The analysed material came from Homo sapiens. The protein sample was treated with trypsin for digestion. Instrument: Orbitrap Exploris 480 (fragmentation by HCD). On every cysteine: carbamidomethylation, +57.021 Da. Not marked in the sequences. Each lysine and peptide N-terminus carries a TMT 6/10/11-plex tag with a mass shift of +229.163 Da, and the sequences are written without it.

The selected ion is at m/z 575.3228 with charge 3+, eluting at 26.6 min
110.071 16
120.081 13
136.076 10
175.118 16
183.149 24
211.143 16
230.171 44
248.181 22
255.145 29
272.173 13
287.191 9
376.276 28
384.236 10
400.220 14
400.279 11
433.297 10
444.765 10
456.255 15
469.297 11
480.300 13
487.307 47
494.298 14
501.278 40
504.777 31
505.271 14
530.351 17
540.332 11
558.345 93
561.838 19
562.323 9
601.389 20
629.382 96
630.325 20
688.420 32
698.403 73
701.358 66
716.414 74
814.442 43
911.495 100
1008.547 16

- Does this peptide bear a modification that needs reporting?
  No, none to report.

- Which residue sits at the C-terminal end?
  Arginine, R.

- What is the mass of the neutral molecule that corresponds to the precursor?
  1722.947 Da, found by subtracting 1.00728 from the m/z and multiplying the difference by 3.

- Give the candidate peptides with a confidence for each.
  GLSAASPPLAETGAPR
Assignment confidence: secure

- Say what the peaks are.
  {"175.118": "y_1 +R", "272.173": "y_2 +P", "501.278": "y_5 +TGA", "630.325": "y_6 +E", "701.358": "y_7 +A", "814.442": "y_8 +L", "911.495": "y_9 +P", "456.255": "y_9++", "1008.547": "y_10 +P", "504.777": "y_10++", "287.191": "b_1 +G", "400.279": "b_2 +L", "487.307": "b_3 +S", "558.345": "b_4 +A", "629.382": "b_5 +A", "716.414": "b_6 +S", "255.145": "y_2-NH3", "469.297": "b_3-H2O", "540.332": "b_4-H2O", "698.403": "b_6-H2O", "530.351": "a_4", "601.389": "a_5", "688.420": "a_6", "183.149": "PL-CO internal", "211.143": "PL internal", "230.171": "intact tag"}

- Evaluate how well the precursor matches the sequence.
  The theoretical value, m/z 575.3229, yields a relative error of -0.1 ppm.

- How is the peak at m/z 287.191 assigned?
  The signal at m/z 287.191 corresponds to b_1, namely the first residue (G), charge 1+.

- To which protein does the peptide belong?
  ProSAAS (PCSK1N, Q9UHG2), residues 42 to 57.

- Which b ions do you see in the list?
  b1, b2, b3, b4, b5 and b6.